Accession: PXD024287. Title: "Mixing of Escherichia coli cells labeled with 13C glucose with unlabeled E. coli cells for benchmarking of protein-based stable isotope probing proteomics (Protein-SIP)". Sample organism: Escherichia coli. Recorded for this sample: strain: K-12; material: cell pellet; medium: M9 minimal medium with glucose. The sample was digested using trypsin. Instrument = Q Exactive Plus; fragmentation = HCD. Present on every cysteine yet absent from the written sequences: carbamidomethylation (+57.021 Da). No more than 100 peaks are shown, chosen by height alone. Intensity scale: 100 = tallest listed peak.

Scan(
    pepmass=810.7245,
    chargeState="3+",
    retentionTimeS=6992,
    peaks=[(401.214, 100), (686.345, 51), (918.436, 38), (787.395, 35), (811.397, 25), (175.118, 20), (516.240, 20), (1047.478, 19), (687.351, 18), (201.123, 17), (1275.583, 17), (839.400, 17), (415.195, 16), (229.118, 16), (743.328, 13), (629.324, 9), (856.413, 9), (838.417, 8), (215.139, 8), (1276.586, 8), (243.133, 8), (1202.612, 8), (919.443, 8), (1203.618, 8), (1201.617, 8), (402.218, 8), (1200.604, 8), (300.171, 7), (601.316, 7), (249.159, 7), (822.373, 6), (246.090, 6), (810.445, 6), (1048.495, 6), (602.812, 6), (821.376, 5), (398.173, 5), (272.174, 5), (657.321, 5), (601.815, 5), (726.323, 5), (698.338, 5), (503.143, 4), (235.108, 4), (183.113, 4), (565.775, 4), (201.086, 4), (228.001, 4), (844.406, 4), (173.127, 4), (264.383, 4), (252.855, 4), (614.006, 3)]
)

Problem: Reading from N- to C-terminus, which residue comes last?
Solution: Arginine [R].

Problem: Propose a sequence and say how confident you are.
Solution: SANENNLIWIDLEMTGLDPER
Reliability: 99%
Other candidates: n/a

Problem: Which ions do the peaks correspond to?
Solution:
175.12: y1
201.12: int ID-CO
215.14: int LE-CO
229.12: int ID
243.13: int LE
272.17: int IW-CO
300.17: int IW
401.21: y3
402.22: y3 iso1
415.20: int WID
516.24: y4
629.32: y5
686.35: y6
687.35: y6 iso1
743.33: b7
787.40: y7
856.41: b8
918.44: y8
919.44: y8 iso1
1047.48: y9
1275.58: y11
1276.59: y11 iso1

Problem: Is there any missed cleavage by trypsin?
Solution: No.

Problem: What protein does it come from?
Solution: Oligoribonuclease (orn, Q8XDP0), residues 2 to 22.

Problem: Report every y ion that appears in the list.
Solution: y1, y3, y4, y5, y6, y7, y8, y9 and y11.

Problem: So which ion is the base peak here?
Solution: m/z 401.214: y3, the last 3 residues (PER), charge 1+.